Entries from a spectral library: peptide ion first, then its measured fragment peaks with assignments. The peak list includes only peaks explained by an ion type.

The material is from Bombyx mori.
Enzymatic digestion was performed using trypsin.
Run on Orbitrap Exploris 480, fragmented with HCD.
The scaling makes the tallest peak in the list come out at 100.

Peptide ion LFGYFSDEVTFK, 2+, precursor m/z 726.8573
[177.1028,2.1] = int. FG-CO
[193.0978,11.8] = int. GY-CO
[201.1243,2.7] = int. VT
[205.0967,6.2] = int. FG
[221.0917,3.5] = int. GY
[221.1288,3.0] = int. TF-CO
[229.1191,2.8] = int. EV
[233.1651,100.0] = a(2)
[235.1087,2.2] = int. FS
[245.0780,2.5] = int. DE
[249.1240,2.0] = int. TF
[261.1599,38.4] = b(2)
[276.1714,2.2] = y(2)-H2O
[283.1451,5.8] = int. YF-CO
[294.1810,13.0] = y(2)
[311.1400,1.8] = int. YF
[318.1821,30.8] = b(3)
[332.1099,6.7] = int. SDE
[344.1470,2.1] = int. DEV
[368.1613,12.6] = int. FGY
[395.2291,30.0] = y(3)
[431.1755,4.5] = int. SDEV
[479.1767,6.9] = int. FSDE
[494.2981,12.7] = y(4)
[623.3431,11.5] = y(5)
[738.3680,8.5] = y(6)
[807.3880,2.2] = y(7)-H2O
[808.3796,1.8] = y(7)-NH3
[825.4011,32.2] = y(7)
[954.4609,2.4] = y(8)-H2O
[972.4683,38.1] = y(8)
[1135.5256,8.4] = y(9)
[1174.5433,2.4] = y(10)-H2O
[1192.5525,41.6] = y(10)
[1339.6204,5.8] = y(11)
How sure: confident, 99%